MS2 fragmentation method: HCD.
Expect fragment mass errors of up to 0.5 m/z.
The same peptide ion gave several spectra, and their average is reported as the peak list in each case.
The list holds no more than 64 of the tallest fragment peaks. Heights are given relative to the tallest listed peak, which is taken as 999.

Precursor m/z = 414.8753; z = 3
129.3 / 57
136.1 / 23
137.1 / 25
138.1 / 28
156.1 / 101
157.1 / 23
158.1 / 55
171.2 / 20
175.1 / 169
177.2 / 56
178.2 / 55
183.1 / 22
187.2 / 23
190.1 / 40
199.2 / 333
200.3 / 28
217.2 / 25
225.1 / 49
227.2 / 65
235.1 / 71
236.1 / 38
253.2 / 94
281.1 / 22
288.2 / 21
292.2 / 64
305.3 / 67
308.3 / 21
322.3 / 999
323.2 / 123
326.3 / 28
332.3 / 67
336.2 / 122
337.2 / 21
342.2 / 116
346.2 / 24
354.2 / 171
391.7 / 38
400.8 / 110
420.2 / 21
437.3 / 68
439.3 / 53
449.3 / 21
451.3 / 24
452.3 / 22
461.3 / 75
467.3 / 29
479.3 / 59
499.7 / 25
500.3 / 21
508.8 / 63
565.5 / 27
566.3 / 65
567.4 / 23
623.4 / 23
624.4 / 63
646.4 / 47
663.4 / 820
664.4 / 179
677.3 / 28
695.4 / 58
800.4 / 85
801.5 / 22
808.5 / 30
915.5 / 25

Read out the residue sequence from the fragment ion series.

In neutral form, the 3+ precursor at m/z 414.8753 has a mass of 1241.604 Da.

Series: y; read from: C-terminus; start: water plus a proton (19.018):
y1 175.1: +156.1 = R
y2 322.3: +147.2 = F
y3 437.3: +115.0 = D
y4 566.3: +129.0 = E
y5 663.4: +97.1 = P
y6 800.4: +137.0 = H
y7 915.5: +115.1 = D
Delta mass, final y ion to intact peptide (MH+): 327.1 = an open gap

Here is the b series, read from the N-terminus and starting from a proton (1.007):
b2 227.2: +226.2 = a gap that could be E + P, or L/I + L/I
b(n) 677.3: +450.1 = an open gap

b 227.2 plus y 915.5 differs from the neutral mass plus two protons by 100.9 = T

Partial sequence: <gap 226.2>TDHPEDFR.

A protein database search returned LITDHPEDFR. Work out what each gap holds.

LI weighs 226.168, for the gap of 226.2.
Its calculated mass is 1241.604 Da, and the precursor gives 1241.604.

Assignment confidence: 0.99
Identified fragments: y1 (175.1) | a2 (199.2) | b2 (227.2) | y2-NH3 (305.3) | y2 (322.3) | y5++ (332.3) | y6++ (400.8) | y3-NH3 (420.2) | y3 (437.3) | b8++ (461.3) | y8++ (508.8) | y9++ (565.5) | y4 (566.3) | y4 isotope (567.4) | y5 (663.4) | y5 isotope (664.4) | b6 (677.3) | y6 (800.4) | y6 isotope (801.5) | y7 (915.5)